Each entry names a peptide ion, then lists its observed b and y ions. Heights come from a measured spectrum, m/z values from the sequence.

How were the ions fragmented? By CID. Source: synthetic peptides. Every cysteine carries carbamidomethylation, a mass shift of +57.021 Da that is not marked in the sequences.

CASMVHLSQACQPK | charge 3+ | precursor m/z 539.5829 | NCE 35
186.616|2 [y3 2+]
232.075|8 [b2]
244.166|3 [y2]
319.107|2 [b3]
343.641|9 [b6 2+]
400.183|5 [b7 2+]
443.699|4 [b8 2+]
466.237|5 [y8 2+]
507.728|3 [b9 2+]
532.255|6 [y4]
534.766|2 [y9 2+]
584.301|13 [y10 2+]
603.292|9 [y5]
649.821|10 [y11 2+]
686.275|5 [b6]
687.292|2 [b12 2+]
693.337|100 [y12 2+]
728.855|10 [y13 2+]
731.350|7 [y6]
818.383|15 [y7]
931.467|6 [y8]

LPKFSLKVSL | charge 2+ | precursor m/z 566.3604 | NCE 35
211.144|4 [b2]
219.134|10 [y2]
318.202|3 [y3]
339.239|10 [b3]
407.763|2 [b7 2+]
446.297|6 [y4]
457.297|25 [b8 2+]
461.292|100 [y8 2+]
486.307|18 [b4]
500.813|50 [b9 2+]
509.818|97 [y9 2+]
559.381|5 [y5]
573.340|2 [b5]
646.413|16 [y6]
686.424|8 [b6]
793.482|30 [y7]
814.519|13 [b7]
913.587|15 [b8]
921.577|14 [y8]
1000.619|3 [b9]
1018.630|3 [y9]

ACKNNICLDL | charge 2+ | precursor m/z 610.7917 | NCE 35
232.075|9 [b2]
247.129|12 [y2]
360.170|8 [b3]
431.189|5 [b7 2+]
474.213|7 [b4]
487.731|12 [b8 2+]
520.244|78 [y4]
545.244|100 [b9 2+]
575.273|5 [y9 2+]
588.256|22 [b5]
633.328|5 [y5]
701.340|70 [b6]
747.371|2 [y6]
861.371|25 [b7]
974.455|21 [b8]
989.508|14 [y8]

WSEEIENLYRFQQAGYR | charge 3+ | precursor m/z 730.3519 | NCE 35
274.119|6 [b2]
297.653|2 [y5 2+]
338.182|7 [y2]
395.204|5 [y3]
403.161|2 [b3]
435.217|1 [y7 2+]
466.241|12 [y4]
513.267|36 [y8 2+]
532.204|8 [b4]
594.299|38 [y5]
645.288|10 [b5]
651.341|16 [y10 2+]
660.815|12 [b10 2+]
708.363|80 [y11 2+]
722.358|15 [y6]
772.884|75 [y12 2+]
774.330|18 [b6]
798.378|6 [b12 2+]
829.426|49 [y13 2+]
862.407|7 [b13 2+]
869.426|15 [y7]
888.373|3 [b7]
893.947|45 [y14 2+]
897.926|7 [b14 2+]
926.437|3 [b15 2+]
958.469|100 [y15 2+]
1001.984|57 [y16 2+]
1007.968|8 [b16 2+]
1164.521|3 [b9]

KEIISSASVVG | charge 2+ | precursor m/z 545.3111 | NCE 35
175.108|6 [y2]
361.208|2 [y4]
371.229|3 [b3]
432.245|2 [y5]
458.261|18 [b9 2+]
484.313|12 [b4]
507.795|100 [b10 2+]
519.277|2 [y6]
571.345|3 [b5]
606.309|7 [y7]
658.377|1 [b6]
719.393|3 [y8]
729.414|6 [b7]
816.446|2 [b8]
915.515|43 [b9]

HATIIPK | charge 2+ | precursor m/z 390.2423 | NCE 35
147.113|7 [y1]
209.103|34 [b2]
244.166|97 [y2]
310.151|5 [b3]
317.190|1 [b6 2+]
357.250|5 [y3]
423.235|20 [b4]
470.334|2 [y4]
536.319|100 [b5]
571.381|31 [y5]
633.372|4 [b6]
642.419|23 [y6]

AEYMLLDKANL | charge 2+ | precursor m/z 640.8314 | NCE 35
246.145|17 [y2]
364.150|21 [b3]
445.277|12 [y4]
459.260|8 [y8 2+]
482.744|4 [b8 2+]
495.191|21 [b4]
518.263|25 [b9 2+]
540.792|21 [y9 2+]
560.304|71 [y5]
575.284|100 [b10 2+]
605.313|12 [y10 2+]
608.275|54 [b5]
673.388|67 [y6]
721.359|42 [b6]
786.472|50 [y7]
836.386|17 [b7]
917.512|17 [y8]
964.481|21 [b8]
1035.518|75 [b9]
1080.576|12 [y9]
1149.561|21 [b10]

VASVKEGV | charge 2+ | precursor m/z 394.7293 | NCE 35
171.113|33 [b2]
258.145|4 [b3]
309.676|4 [y6 2+]
336.190|2 [b7 2+]
345.195|1 [y7 2+]
357.213|1 [b4]
432.245|7 [y4]
531.314|6 [y5]
618.346|100 [y6]
671.372|3 [b7]
689.383|9 [y7]

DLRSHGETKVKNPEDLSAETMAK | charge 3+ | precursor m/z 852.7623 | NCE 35
349.190|2 [y3]
385.219|4 [b3]
448.715|2 [b8 2+]
450.238|9 [y4]
472.251|2 [b4]
512.762|18 [b9 2+]
562.296|24 [b10 2+]
579.281|4 [y5]
596.282|7 [y11 2+]
609.310|9 [b5]
626.344|49 [b11 2+]
650.318|7 [y6]
653.303|4 [y12 2+]
666.332|22 [b6]
683.365|31 [b12 2+]
717.351|16 [y13 2+]
731.892|7 [b13 2+]
737.350|18 [y7]
766.885|9 [y14 2+]
795.374|29 [b7]
796.413|31 [b14 2+]
830.932|11 [y15 2+]
881.456|16 [y16 2+]
896.422|9 [b8]
910.469|16 [b16 2+]
945.977|4 [y17 2+]
953.984|2 [b17 2+]
965.461|13 [y9]
974.488|11 [y18 2+]
989.503|7 [b18 2+]
1024.517|20 [b9]
1054.024|22 [b19 2+]
1086.534|9 [y20 2+]
1094.503|7 [y10]
1104.548|11 [b20 2+]
1123.585|18 [b10]
1170.068|16 [b21 2+]
1191.556|100 [y11]
1205.587|27 [b22 2+]
1251.680|7 [b11]
1305.599|42 [y12]
1365.723|2 [b12]
1433.694|9 [y13]
1532.762|2 [y14]

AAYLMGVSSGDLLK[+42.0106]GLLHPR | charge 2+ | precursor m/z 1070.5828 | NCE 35
409.231|19 [y3]
419.229|4 [b4]
522.315|14 [y4]
550.269|3 [b5]
607.291|7 [b6]
630.875|2 [y11 2+]
635.399|9 [y5]
674.391|1 [y12 2+]
692.420|46 [y6]
706.359|12 [b7]
717.907|3 [y13 2+]
724.876|2 [b14 2+]
767.441|3 [y14 2+]
793.391|3 [b8]
795.952|12 [y15 2+]
861.472|11 [y16 2+]
862.526|37 [y7]
866.471|1 [b17 2+]
880.423|2 [b9]
918.014|12 [y17 2+]
935.001|3 [b18 2+]
937.445|2 [b10]
975.610|18 [y8]
983.527|1 [b19 2+]
999.546|11 [y18 2+]
1035.064|6 [y19 2+]
1052.472|28 [b11]
1088.694|37 [y9]
1165.556|6 [b12]
1203.721|13 [y10]
1260.742|33 [y11]
1278.640|6 [b13]
1347.774|33 [y12]
1434.806|100 [y13]
1448.745|9 [b14]
1505.767|4 [b15]
1533.875|13 [y14]
1590.896|31 [y15]
1618.851|6 [b16]
1721.937|11 [y16]
1731.935|13 [b17]
1835.021|2 [y17]
1868.994|55 [b18]
1966.047|1 [b19]

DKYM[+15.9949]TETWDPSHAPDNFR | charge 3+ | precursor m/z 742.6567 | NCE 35
244.129|4 [b2]
276.132|1 [y4 2+]
322.187|4 [y2]
324.659|6 [y5 2+]
328.141|1 [b5 2+]
392.663|8 [b6 2+]
407.193|6 [b3]
428.707|32 [y7 2+]
436.230|23 [y3]
443.187|1 [b7 2+]
472.223|9 [y8 2+]
520.749|98 [y9 2+]
536.226|2 [b8 2+]
551.257|8 [y4]
554.228|5 [b4]
578.263|12 [y10 2+]
593.740|2 [b9 2+]
642.266|3 [b10 2+]
648.310|100 [y5]
655.276|5 [b5]
671.302|9 [y11 2+]
685.782|3 [b11 2+]
719.347|49 [y6]
721.826|79 [y12 2+]
754.312|8 [b12 2+]
784.318|5 [b6]
786.347|9 [y13 2+]
789.830|29 [b13 2+]
836.871|29 [y14 2+]
838.357|6 [b14 2+]
856.406|10 [y7]
885.366|5 [b7]
895.870|17 [b15 2+]
910.389|28 [y15 2+]
943.438|10 [y8]
952.891|2 [b16 2+]
991.921|75 [y16 2+]
1026.426|4 [b17 2+]
1040.491|19 [y9]
1071.445|8 [b8]
1155.518|3 [y10]
1186.472|66 [b9]
1370.557|4 [b11]

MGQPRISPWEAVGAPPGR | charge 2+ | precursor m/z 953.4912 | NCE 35
317.128|3 [b3]
329.193|5 [y3]
414.181|2 [b4]
426.246|50 [y4]
427.230|12 [y9 2+]
497.283|8 [y5]
520.270|2 [y10 2+]
527.269|2 [b9 2+]
554.305|26 [y6]
568.796|3 [y11 2+]
570.282|15 [b5]
591.790|4 [b10 2+]
612.312|3 [y12 2+]
627.308|11 [b11 2+]
653.373|14 [y7]
668.854|7 [y13 2+]
676.843|3 [b12 2+]
683.366|7 [b6]
705.353|4 [b13 2+]
724.410|92 [y8]
740.872|5 [b14 2+]
746.905|3 [y14 2+]
770.398|12 [b7]
789.398|5 [b15 2+]
795.431|56 [y15 2+]
837.925|5 [b16 2+]
853.453|11 [y9]
859.460|9 [y16 2+]
866.435|7 [b17 2+]
867.451|3 [b8]
887.971|19 [y17 2+]
1039.532|7 [y10]
1053.530|4 [b9]
1136.585|61 [y11]
1182.572|73 [b10]
1223.617|60 [y12]
1253.609|7 [b11]
1336.701|38 [y13]
1352.678|17 [b12]
1409.699|12 [b13]
1480.737|100 [b14]
1577.789|2 [b15]
1731.864|13 [b17]

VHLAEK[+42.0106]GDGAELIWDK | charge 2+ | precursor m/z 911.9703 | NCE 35
350.219|38 [b3]
421.256|11 [b4]
446.730|23 [b8 2+]
448.219|53 [y3]
475.241|4 [b9 2+]
523.761|9 [y9 2+]
550.298|34 [b5]
561.303|27 [y4]
575.280|6 [b11 2+]
631.822|23 [b12 2+]
637.325|12 [y11 2+]
674.387|30 [y5]
688.364|27 [b13 2+]
720.404|99 [b6]
737.365|17 [y13 2+]
777.425|28 [b7]
781.404|14 [b14 2+]
793.907|38 [y14 2+]
803.430|51 [y6]
838.918|62 [b15 2+]
862.436|57 [y15 2+]
874.467|50 [y7]
892.452|70 [b8]
931.488|53 [y8]
949.474|5 [b9]
1020.511|13 [b10]
1046.515|39 [y9]
1103.537|95 [y10]
1149.553|22 [b11]
1262.638|48 [b12]
1273.642|66 [y11]
1375.722|100 [b13]
1402.685|44 [y12]
1473.722|47 [y13]
1561.801|28 [b14]
1586.806|70 [y14]
1676.828|28 [b15]